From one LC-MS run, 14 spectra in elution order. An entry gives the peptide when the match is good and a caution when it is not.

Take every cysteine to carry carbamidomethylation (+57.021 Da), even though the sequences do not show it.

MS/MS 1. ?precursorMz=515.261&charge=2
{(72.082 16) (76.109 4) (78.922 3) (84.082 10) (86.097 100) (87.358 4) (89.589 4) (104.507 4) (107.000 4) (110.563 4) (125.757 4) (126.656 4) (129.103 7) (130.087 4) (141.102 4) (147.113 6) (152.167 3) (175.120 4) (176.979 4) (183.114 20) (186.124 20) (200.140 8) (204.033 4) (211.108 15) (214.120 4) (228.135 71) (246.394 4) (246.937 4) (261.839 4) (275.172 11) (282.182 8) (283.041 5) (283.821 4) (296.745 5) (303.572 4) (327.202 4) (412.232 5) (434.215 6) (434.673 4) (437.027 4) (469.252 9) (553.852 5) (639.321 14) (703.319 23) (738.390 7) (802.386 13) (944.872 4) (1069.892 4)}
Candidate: LNVSM(ox)GHGAK
Reliability: 99%
Intensity explained: 72%
Backbone bonds with an ion: 6 of 9
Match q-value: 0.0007
Protein's organism: Sparus aurata
What each peak is: [(147.11, "y1"), (275.17, "y3"), (412.23, "y4"), (469.25, "y5"), (703.32, "y7"), (802.39, "y8"), (228.14, "b2"), (327.20, "b3"), (129.10, "y1-H2O"), (130.09, "y1-NH3"), (639.32, "y7-CH4SO"), (738.39, "y8-CH4SO"), (211.11, "b2-NH3"), (200.14, "a2"), (186.12, "int NV-CO"), (214.12, "int NV"), (72.08, "immonium V"), (84.08, "immonium K-NH3"), (86.10, "immonium L/I")]

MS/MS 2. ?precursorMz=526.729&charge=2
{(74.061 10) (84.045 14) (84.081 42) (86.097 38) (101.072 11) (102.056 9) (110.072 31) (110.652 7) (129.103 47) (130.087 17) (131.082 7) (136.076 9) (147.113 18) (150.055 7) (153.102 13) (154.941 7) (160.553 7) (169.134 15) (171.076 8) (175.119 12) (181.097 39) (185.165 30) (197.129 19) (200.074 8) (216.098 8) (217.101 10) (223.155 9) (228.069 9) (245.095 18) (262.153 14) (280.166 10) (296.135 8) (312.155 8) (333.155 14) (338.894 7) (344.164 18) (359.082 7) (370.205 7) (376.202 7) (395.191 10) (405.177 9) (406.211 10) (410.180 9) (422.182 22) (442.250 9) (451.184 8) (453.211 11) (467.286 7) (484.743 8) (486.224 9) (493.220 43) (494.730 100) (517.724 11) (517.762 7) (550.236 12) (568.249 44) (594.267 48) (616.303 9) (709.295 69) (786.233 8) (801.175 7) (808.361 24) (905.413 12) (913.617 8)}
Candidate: M(ox)PVDTACSR
Reliability: 99%
Intensity explained: 45%
Backbone bonds with an ion: 8 of 8
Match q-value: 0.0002
Protein's organism: Sparus aurata
What each peak is: [(175.12, "y1"), (262.15, "y2"), (422.18, "y3"), (493.22, "y4"), (594.27, "y5"), (709.30, "y6"), (808.36, "y7"), (905.41, "y8"), (453.21, "y8 2+"), (245.10, "b2"), (344.16, "b3"), (181.10, "b2-CH4SO"), (280.17, "b3-CH4SO"), (395.19, "b4-CH4SO"), (217.10, "a2"), (494.73, "precursor-CH4SO 2+"), (517.72, "precursor-H2O 2+"), (312.16, "int PVD"), (74.06, "immonium T")]

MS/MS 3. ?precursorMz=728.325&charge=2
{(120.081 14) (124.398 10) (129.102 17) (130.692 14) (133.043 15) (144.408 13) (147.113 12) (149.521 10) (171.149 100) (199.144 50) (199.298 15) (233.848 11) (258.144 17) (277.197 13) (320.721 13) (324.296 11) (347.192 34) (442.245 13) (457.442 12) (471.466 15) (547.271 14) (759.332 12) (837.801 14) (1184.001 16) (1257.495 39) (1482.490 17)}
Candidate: VVSSCNDFAEAEK
Reliability: 90%
Intensity explained: 60%
Backbone bonds with an ion: 4 of 12
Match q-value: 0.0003
Protein's organism: Sparus aurata
What each peak is: [(147.11, "y1"), (347.19, "y3"), (547.27, "y5"), (1257.50, "y11"), (199.14, "b2"), (129.10, "y1-H2O"), (258.14, "y2-H2O"), (171.15, "a2"), (120.08, "immonium F"), (133.04, "immonium C(cam)")]

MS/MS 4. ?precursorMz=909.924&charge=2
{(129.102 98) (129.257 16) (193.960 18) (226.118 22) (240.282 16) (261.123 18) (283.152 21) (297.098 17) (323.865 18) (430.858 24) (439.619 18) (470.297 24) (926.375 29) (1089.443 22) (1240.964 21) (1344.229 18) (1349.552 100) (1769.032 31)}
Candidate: IIKDPYYGSDEDFEK
Reliability: 60%
What each peak is: [(926.38, "y8"), (1089.44, "y9"), (1349.55, "y11"), (470.30, "b4"), (129.10, "y1-H2O")]

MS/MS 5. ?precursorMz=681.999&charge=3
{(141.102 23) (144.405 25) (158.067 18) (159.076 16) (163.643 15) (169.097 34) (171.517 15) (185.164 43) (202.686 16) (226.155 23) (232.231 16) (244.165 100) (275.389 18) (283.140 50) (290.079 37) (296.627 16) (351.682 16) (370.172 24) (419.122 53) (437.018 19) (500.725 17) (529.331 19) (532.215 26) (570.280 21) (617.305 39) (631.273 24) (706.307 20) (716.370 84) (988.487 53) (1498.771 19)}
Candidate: IVCEELGSPANSAVNCVPK
Reliability: 90%
Intensity explained: 70%
Backbone bonds with an ion: 5 of 18
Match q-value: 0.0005
What each peak is: [(244.17, "y2"), (617.31, "y5"), (716.37, "y6"), (988.49, "y9"), (631.27, "b5"), (226.16, "y2-H2O"), (570.28, "y11-NH3 2+"), (185.16, "a2"), (141.10, "int PA-CO"), (159.08, "int SA"), (169.10, "int PA"), (283.14, "int PAN"), (290.08, "int CE"), (370.17, "int SPAN"), (419.12, "int CEE")]

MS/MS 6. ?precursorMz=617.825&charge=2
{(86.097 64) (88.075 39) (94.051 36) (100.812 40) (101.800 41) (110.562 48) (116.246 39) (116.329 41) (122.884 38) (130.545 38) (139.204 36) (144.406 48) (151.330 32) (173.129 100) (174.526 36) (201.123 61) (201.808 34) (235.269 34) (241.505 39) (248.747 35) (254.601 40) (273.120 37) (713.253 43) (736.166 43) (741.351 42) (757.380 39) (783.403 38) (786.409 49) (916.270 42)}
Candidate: TVTFPGLTDQR
Reliability: 60%
What each peak is: [(786.41, "y7"), (201.12, "b2"), (173.13, "a2"), (86.10, "immonium L/I")]

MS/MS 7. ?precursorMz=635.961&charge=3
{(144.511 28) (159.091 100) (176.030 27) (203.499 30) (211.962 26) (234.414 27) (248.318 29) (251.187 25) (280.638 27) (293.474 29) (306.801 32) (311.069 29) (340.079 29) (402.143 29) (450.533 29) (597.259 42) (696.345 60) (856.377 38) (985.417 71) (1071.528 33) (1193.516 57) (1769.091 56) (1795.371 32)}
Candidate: EAWNLVAHECPNYFR
Reliability: 90%
Intensity explained: 42%
Backbone bonds with an ion: 4 of 14
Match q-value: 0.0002
Protein's organism: Sparus aurata
What each peak is: [(696.35, "y5"), (856.38, "y6"), (985.42, "y7"), (1193.52, "y9"), (597.26, "y9 2+"), (159.09, "immonium W")]

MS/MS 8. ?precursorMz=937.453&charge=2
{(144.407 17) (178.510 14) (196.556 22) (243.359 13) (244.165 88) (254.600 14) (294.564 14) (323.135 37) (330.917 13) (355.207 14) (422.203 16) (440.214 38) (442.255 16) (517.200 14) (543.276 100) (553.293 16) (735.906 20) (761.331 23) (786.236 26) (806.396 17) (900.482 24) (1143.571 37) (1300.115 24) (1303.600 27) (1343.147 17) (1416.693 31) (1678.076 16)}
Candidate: EGATVLCGGEPFIPSDPK
Reliability: 90%
Intensity explained: 51%
Backbone bonds with an ion: 6 of 17
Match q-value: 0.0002
Protein's organism: Sparus aurata
What each peak is: [(244.17, "y2"), (543.28, "y5"), (900.48, "y8"), (1143.57, "y11"), (1303.60, "y12"), (1416.69, "y13"), (440.21, "b5-H2O"), (553.29, "b6-H2O")]

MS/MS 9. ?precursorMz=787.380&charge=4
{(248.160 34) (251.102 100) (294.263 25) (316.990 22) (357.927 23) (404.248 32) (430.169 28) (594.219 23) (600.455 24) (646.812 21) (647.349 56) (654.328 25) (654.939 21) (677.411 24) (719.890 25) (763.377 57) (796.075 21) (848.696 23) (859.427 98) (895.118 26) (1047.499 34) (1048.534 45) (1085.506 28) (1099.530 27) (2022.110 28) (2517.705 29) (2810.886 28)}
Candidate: DYWENLKPASGRPQCPSLSTPDGWGVTK
Reliability: 90%
Intensity explained: 50%
Backbone bonds with an ion: 7 of 27
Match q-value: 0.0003
What each peak is: [(248.16, "y2"), (404.25, "y4"), (647.35, "y6"), (859.43, "y8"), (1047.50, "y10"), (1099.53, "y21 2+"), (594.22, "b4"), (1085.51, "b19-NH3 2+"), (251.10, "a2"), (430.17, "int WEN")]

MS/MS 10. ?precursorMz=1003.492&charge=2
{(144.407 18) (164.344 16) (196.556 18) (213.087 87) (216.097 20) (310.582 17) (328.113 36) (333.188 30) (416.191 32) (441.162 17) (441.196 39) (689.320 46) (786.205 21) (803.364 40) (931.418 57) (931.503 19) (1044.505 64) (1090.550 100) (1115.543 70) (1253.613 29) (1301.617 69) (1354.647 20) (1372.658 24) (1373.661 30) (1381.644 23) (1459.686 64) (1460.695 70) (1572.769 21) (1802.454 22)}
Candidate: AFNTLSAWALQNGPSDASR
Reliability: 99%
Intensity explained: 59%
Backbone bonds with an ion: 10 of 18
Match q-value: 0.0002
Protein's organism: Sparus aurata
What each peak is: [(333.19, "y3"), (689.32, "y7"), (803.36, "y8"), (931.42, "y9"), (1044.51, "y10"), (1115.54, "y11"), (1301.62, "y12"), (1372.66, "y13"), (1459.69, "y14"), (1572.77, "y15"), (1354.65, "y13-H2O"), (416.19, "b4-H2O"), (216.10, "int NT"), (1373.66, "y13 isotope"), (1460.70, "y14 isotope")]

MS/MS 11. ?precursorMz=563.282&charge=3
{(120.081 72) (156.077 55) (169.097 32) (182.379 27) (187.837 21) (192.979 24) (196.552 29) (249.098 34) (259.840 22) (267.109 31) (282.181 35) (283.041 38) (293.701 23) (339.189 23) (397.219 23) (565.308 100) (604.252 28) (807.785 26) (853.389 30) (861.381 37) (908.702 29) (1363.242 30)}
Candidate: VGFGTCVGTIMPALQH
Reliability: 60%
What each peak is: [(156.08, "y1"), (397.22, "y3"), (565.31, "y5"), (267.11, "y2-NH3"), (604.25, "b6-H2O"), (861.38, "b9-H2O"), (169.10, "int PA"), (282.18, "int PAL"), (120.08, "immonium F")]

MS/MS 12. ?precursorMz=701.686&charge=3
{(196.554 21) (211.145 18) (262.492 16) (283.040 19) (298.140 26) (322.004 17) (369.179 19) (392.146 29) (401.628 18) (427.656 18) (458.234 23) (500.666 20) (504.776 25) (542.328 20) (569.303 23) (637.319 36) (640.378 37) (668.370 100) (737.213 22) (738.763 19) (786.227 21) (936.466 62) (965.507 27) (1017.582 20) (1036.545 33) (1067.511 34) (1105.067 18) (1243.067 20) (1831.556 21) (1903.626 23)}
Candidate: VSRDPLPAEAMGEIFEDVK
Reliability: 90%
Intensity explained: 53%
Backbone bonds with an ion: 6 of 18
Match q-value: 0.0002
Protein's organism: Sparus aurata
What each peak is: [(637.32, "y5"), (936.47, "y8"), (1067.51, "y9"), (458.23, "b4"), (668.37, "b6"), (965.51, "b9"), (1036.55, "b10"), (640.38, "a6"), (298.14, "int PAE"), (369.18, "int PAEA"), (392.15, "int FED")]

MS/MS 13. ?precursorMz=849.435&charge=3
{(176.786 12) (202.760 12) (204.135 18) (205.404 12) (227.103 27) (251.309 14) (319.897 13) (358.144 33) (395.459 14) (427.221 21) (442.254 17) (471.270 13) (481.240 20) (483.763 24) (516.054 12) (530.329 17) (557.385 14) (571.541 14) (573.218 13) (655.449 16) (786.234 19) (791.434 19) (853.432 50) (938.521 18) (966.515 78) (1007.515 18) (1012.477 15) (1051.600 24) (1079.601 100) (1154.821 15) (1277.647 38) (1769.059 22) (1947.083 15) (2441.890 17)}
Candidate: THLRDMVILPEMVGSMVGVYNGK
Reliability: 60%
What each peak is: [(204.14, "y2"), (481.24, "y4"), (853.43, "b7"), (427.22, "b7 2+"), (966.52, "b8"), (483.76, "b8 2+"), (1079.60, "b9"), (938.52, "a8"), (358.14, "int PEM")]

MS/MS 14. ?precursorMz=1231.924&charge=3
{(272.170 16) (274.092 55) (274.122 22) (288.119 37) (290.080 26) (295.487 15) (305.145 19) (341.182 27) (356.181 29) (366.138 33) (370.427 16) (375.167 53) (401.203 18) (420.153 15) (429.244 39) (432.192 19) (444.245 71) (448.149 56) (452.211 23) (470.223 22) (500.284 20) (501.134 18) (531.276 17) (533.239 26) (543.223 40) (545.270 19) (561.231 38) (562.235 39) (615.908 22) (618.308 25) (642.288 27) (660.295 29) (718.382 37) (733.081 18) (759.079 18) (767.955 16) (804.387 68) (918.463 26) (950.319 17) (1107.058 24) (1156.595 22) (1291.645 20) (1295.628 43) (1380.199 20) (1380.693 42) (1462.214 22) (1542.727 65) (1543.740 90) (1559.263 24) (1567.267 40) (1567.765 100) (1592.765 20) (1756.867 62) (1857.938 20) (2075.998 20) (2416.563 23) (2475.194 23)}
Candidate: TGECLPNYGIDYVGDLAVTLGGHTCLLWSSPEAK
Reliability: 90%
Intensity explained: 52%
Backbone bonds with an ion: 10 of 33
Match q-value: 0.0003
Protein's organism: Sparus aurata
What each peak is: [(444.25, "y4"), (531.28, "y5"), (618.31, "y6"), (804.39, "y7"), (1542.73, "y14"), (1756.87, "y16"), (1380.20, "y26 2+"), (1567.27, "y29 2+"), (288.12, "b3"), (448.15, "b4"), (561.23, "b5"), (543.22, "b5-H2O"), (420.15, "a4"), (533.24, "a5"), (375.17, "int PNY"), (500.28, "int LLWS"), (545.27, "int PNYGI"), (660.30, "int PNYGID"), (1380.69, "y26 2+ isotope"), (1543.74, "y14 isotope"), (1567.77, "y29 2+ isotope")]

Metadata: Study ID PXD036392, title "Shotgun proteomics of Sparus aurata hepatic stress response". Source species: Sparus aurata. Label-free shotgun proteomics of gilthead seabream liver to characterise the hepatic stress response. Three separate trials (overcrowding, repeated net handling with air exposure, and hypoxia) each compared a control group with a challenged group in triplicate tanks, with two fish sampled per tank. Sample conditions: material: liver; trial: net handling; time: 45 days. The peptides result from digestion with trypsin. Spectra from Q Exactive.